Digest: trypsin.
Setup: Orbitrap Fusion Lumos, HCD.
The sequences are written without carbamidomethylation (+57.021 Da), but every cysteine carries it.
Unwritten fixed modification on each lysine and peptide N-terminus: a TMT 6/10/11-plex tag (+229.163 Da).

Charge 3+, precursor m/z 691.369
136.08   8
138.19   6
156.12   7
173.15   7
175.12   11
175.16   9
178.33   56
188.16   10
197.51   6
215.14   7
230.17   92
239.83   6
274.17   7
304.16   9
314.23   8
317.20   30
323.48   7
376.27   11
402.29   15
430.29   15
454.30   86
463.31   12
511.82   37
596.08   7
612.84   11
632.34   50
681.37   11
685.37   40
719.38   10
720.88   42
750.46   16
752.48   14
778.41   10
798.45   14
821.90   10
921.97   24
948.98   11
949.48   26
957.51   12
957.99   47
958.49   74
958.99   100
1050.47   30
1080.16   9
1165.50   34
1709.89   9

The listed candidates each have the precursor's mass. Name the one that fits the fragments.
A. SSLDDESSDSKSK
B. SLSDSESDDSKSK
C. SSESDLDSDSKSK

Result: B, SLSDSESDDSKSK. b and y ions matched to peaks: 10 for A, 13 for B and 8 for C.

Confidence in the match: 0.99
Marked peaks: 230.17 intact tag | 317.20 b1 | 376.27 y1 | 402.29 a2 | 430.29 b2 | 454.30 y4^2+ | 463.31 y2 | 511.82 y5^2+ | 612.84 y7^2+ | 632.34 b4 | 685.37 parent-H2O^3+ | 719.38 b5 | 720.88 y9^2+ | 821.90 y11^2+ | 1050.47 b8 | 1165.50 b9